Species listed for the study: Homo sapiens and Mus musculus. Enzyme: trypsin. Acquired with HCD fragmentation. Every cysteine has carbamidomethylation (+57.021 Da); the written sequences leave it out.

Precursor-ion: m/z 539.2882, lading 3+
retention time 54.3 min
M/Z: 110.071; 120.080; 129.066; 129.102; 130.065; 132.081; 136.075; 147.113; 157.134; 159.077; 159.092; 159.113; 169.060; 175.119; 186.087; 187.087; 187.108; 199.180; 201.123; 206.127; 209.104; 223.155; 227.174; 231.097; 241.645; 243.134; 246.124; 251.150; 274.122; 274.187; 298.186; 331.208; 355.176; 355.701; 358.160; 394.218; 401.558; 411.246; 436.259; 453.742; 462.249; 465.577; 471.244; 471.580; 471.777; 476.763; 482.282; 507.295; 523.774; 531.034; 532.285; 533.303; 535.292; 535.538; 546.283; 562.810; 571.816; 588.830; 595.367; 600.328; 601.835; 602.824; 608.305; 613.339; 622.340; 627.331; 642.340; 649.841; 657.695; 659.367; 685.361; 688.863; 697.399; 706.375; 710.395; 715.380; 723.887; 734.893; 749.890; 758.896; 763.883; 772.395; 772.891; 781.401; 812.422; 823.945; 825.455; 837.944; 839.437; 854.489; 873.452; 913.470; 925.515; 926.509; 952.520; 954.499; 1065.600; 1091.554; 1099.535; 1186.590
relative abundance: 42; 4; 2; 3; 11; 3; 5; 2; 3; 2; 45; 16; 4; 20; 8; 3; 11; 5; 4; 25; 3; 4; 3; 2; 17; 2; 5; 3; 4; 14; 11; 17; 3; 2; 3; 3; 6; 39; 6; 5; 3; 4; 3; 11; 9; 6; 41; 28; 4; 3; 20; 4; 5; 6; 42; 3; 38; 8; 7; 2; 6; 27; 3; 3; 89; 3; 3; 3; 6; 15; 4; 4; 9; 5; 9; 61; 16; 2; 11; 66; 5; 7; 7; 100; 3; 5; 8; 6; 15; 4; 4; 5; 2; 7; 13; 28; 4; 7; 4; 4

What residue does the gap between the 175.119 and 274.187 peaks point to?
For a gap of 99.068, the match is valine (V), with residue mass 99.068.

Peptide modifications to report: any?
The answer is no.

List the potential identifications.
* VSWTEAAGVIRDGVR (confidence 99%)

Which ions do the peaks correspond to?
175.12 y1, 274.19 y2, 331.21 y3, 436.26 y8 2+, 471.78 y9 2+, 507.30 y10 2+, 571.82 y11 2+, 622.34 y12 2+, 715.38 y13 2+, 758.90 y14 2+, 187.11 b2, 854.49 y8-NH3, 925.52 y9-NH3, 562.81 y11-H2O 2+, 613.34 y12-H2O 2+, 706.38 y13-H2O 2+, 749.89 y14-H2O 2+, 355.18 b3-H2O, 159.11 a2, 159.09 W immonium
Probably mixed in: GQLRLEQEHLLEDIAHVR, 4+, precursor 539.79. Ions: 186.09 b2, 411.25 y3, 482.28 y4, 595.37 y5, 697.40 b6, 710.40 y6, 825.46 b7, 839.44 y7, 952.52 y8, 954.50 b8, 1065.60 y9, 1091.55 b9